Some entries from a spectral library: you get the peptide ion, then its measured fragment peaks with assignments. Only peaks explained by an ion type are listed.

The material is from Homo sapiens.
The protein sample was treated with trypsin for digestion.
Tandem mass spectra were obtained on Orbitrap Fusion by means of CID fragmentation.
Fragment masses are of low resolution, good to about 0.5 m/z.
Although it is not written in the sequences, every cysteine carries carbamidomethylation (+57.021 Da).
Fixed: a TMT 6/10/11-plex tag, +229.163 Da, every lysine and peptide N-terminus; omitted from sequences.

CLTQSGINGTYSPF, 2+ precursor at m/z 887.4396
[263.2] 17.98 [y_2]
[350.2] 24.66 [y_3]
[576.5] 15.75 [a_3]
[732.4] 13.72 [b_4]
[785.3] 23.18 [y_7]
[819.5] 12.89 [b_5]
[878.4] 15.14 [prec-H2O^2+]
[989.5] 48.05 [b_7]
[1424.7] 63.43 [b_11]
[1425.9] 14.09 [b_11 isotope]
[1494.7] 11.13 [b_12-NH3]
[1511.8] 100.00 [b_12]
[1512.8] 27.54 [b_12 isotope]
Conf.: near certain, 99%